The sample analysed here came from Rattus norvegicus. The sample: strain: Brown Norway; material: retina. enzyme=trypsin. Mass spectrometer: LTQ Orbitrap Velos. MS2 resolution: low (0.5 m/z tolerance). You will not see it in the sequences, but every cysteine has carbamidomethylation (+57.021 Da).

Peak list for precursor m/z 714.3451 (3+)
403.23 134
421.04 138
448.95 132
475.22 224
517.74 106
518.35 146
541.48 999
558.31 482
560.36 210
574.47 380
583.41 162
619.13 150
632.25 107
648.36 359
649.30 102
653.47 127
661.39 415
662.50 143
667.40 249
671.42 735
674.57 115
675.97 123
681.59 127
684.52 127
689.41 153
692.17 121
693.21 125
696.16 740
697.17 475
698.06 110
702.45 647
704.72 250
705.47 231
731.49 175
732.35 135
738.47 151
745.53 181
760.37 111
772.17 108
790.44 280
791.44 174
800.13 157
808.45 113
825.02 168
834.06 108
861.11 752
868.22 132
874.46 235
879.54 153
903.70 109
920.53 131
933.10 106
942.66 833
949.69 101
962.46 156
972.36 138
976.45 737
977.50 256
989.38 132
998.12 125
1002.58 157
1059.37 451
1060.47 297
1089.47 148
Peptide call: EKYPYHSFIGEESVAAGEK
Confidence in the match: near certain
Modified residues: none | Elemental formula: C97H141N23O32 | Error: +1.0 ppm | Share of listed intensity explained: 32% | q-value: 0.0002 | Residues whose order the peaks leave open: Y5-S7, F8-I9, G10-E11, S13-V14, A15-K19
Peak identities: y5 475.22; y7 661.39; y8 790.44; y10 976.45; y12(2+) 619.13; y16(2+) 861.11; y17(2+) 942.66; y18(3+) 671.42; b4 518.35; b9(2+) 583.41; b14(2+) 834.06; b3-18 403.23; y8 13C 791.44; y10 13C 977.50